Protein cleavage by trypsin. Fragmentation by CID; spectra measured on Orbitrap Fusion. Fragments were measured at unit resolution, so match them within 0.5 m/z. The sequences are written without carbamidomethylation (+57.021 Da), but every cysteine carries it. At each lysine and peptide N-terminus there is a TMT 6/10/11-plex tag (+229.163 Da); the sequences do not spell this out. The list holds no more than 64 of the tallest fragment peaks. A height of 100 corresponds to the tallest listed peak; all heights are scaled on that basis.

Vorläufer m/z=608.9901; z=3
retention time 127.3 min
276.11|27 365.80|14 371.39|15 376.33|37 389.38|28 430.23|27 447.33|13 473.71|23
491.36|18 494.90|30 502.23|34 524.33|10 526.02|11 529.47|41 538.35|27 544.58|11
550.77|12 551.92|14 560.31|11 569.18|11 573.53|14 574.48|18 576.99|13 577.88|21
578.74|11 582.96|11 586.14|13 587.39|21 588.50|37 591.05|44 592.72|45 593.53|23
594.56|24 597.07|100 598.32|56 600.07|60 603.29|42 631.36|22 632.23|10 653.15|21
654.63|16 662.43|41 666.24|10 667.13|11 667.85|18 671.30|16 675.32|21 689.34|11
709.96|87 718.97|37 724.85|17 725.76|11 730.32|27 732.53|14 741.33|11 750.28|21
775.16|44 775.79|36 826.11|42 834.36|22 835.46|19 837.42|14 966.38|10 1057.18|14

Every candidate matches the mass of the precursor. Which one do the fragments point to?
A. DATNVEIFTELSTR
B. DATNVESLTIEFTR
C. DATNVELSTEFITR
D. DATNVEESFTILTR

Option D, DATNVEESFTILTR.

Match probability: 99%
Peak identities:
709.96 → b11-H2O 2+
598.32 → y10 2+
775.16 → b12 2+
603.29 → y5
826.11 → b13 2+
662.43 → b10 2+
529.47 → b8-H2O 2+
718.97 → b11 2+
502.23 → y4
494.90 → b7 2+
538.35 → b8 2+
276.11 → y2
730.32 → b5
631.36 → b4
750.28 → y6
837.42 → y7
741.33 → y13 2+
966.38 → y8
632.23 → b4 isotope